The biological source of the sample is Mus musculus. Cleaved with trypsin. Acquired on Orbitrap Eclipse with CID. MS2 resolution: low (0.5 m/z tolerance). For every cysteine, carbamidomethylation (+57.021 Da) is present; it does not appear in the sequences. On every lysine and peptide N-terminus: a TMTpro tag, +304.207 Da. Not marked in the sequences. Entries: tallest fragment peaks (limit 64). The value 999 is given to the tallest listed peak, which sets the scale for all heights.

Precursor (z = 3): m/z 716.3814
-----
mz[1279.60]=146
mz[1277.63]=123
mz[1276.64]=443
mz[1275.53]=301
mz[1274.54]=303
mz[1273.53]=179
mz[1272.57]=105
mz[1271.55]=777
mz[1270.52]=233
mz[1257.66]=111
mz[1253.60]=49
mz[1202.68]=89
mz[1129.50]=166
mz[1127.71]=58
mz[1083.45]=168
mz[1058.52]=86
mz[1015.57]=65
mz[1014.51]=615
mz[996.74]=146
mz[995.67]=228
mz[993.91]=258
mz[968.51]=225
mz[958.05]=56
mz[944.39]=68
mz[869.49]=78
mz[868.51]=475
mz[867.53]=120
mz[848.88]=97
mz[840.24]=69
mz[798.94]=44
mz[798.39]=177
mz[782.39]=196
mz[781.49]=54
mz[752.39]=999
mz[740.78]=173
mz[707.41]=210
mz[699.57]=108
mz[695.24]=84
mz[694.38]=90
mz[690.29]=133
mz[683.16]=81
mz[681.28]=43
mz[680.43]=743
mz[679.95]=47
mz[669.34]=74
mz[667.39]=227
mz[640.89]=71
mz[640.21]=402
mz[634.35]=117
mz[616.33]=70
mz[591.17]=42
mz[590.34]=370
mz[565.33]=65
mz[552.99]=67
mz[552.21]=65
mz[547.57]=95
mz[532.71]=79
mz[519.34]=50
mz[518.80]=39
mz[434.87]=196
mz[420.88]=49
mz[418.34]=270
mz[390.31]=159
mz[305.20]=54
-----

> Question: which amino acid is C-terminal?
Lysine, i.e. K.

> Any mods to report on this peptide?
No, none to report.

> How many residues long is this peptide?
13 residues.

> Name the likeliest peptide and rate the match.
IESPHPVDWDDTK
Confidence in the match: 0.99
Lower-ranked matches: nothing close

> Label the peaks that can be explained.
390.31 is a1, 418.34 is b1, 434.87 is b5²⁺, 519.34 is a2, 532.71 is b7²⁺, 590.34 is b8²⁺, 616.33 is b3-H2O, 634.35 is b3, 640.21 is y8²⁺, 667.39 is y3, 683.16 is b9²⁺, 740.78 is b10²⁺, 782.39 is y4, 798.39 is b11²⁺, 848.88 is b12²⁺, 868.51 is b5, 869.49 is b5 iso1, 968.51 is y5, 1083.45 is y6, 1279.60 is y8

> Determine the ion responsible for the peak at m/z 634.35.
Ion: b3. m/z: 634.35. Corresponds to the first 3 residues (IES), charge 1+.